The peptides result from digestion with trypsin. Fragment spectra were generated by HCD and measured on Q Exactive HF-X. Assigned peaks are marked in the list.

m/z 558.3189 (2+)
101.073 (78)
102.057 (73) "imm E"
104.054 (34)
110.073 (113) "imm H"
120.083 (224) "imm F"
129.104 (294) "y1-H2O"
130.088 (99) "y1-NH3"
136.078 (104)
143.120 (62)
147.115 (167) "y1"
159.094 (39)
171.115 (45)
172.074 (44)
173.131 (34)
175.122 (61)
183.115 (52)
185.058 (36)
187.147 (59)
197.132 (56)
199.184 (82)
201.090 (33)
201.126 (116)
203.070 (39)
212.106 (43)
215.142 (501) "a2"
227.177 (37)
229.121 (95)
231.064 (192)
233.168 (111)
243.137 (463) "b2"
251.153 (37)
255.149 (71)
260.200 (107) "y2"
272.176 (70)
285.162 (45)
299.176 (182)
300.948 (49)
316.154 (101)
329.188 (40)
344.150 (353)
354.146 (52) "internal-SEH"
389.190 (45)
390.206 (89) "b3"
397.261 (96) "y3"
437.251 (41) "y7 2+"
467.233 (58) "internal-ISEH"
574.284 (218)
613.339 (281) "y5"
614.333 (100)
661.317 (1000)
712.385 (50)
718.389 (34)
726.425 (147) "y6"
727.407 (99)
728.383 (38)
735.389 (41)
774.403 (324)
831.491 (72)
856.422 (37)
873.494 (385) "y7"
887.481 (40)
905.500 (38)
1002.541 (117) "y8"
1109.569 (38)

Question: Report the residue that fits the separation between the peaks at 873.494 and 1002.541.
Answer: The match is glutamate (E): gap 129.047, residue mass 129.043.

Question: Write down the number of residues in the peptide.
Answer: Residues: 9.

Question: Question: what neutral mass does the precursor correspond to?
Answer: 1114.623 Da, obtained as 2 × (m/z − 1.00728).

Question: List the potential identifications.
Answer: IEFISEHLK [99%]
Likely co-fragmented peptide: DDLISGMNPR/2 at m/z 559.27, with y1 (175.122), b2 (231.064), y2 (272.176), b3 (344.150), y5 (574.284), y6 (661.317), y7 (774.403)